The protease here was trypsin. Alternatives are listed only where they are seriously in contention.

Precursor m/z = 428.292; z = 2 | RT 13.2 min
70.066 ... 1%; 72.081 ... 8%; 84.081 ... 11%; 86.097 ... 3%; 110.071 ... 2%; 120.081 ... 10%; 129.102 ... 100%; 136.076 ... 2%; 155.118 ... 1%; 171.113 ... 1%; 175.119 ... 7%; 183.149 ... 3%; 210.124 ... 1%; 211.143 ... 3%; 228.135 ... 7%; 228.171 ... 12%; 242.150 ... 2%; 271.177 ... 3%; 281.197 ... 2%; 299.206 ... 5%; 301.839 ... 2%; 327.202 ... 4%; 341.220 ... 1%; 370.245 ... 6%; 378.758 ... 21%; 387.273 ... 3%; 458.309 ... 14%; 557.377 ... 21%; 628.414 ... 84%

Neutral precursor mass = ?
The m/z less the proton mass (1.00728), all multiplied by 2, is 854.569 Da.

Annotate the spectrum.
628.414 (y6+), 378.758 (y7++), 557.377 (y5+), 458.309 (y4+), 228.171 (b2+), 84.081 (Imm-K-NH3), 72.081 (Imm-V), 175.119 (y1+), 370.245 (y3-NH3+), 299.206 (b3+), 387.273 (y3+), 271.177 (y2-NH3+), 86.097 (Imm-L/I), 211.143 (b2-NH3+), 242.150 (int(AVA)), 281.197 (b3-H2O+), 341.220 (int(AVAV)), 171.113 (int(AV))

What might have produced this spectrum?
VKAVAVLR [0.99]

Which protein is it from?
Superoxide dismutase [Cu-Zn] (SMACR_05035, A0A8S9A5J0), residues 2 to 9.

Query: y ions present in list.
y1, y3, y4, y5, y6 and y7.

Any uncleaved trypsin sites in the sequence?
The count is 1, after K2.

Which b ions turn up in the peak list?
b2 and b3.